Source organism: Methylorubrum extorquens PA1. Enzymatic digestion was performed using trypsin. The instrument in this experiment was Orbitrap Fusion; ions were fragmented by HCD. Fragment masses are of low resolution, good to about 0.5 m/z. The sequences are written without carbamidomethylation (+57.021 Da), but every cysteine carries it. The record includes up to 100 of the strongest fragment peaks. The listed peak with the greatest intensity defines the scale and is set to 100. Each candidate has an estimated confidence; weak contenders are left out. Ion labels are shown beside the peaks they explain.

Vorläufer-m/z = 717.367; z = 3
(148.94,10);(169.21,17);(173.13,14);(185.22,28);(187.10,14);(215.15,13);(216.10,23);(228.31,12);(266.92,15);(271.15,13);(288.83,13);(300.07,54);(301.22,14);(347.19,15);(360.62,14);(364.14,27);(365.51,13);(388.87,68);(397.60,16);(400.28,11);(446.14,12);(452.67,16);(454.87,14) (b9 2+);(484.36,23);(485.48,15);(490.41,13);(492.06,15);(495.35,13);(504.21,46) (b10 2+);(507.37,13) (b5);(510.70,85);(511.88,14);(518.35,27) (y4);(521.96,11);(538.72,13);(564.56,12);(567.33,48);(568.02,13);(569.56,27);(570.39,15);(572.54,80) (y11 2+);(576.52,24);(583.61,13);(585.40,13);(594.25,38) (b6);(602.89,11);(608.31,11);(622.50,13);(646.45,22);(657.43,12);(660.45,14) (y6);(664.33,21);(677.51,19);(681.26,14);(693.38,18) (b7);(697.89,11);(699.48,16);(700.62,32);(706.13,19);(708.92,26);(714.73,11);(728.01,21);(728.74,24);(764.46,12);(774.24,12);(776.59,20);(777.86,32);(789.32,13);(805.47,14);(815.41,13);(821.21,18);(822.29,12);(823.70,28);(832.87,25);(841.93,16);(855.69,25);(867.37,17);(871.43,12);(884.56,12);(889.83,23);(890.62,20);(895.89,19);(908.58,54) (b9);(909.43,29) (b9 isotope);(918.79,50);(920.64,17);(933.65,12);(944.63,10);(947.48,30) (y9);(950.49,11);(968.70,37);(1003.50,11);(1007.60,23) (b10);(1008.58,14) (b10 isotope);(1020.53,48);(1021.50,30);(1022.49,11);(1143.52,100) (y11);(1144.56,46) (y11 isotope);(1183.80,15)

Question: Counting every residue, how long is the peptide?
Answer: The peptide is 21 residues long.

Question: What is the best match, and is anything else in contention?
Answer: HGVNVSVTNVPVDGDAAETLR
Chance of being right: 0.99
Not ruled out: nothing close

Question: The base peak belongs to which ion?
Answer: The peak at m/z 1143.52 comes from y11, that is, the last 11 residues (PVDGDAAETLR), charge 1+.

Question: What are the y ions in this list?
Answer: y4, y6, y9 and y11.

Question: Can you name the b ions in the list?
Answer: b5, b6, b7, b9 and b10.

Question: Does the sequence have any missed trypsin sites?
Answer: Zero.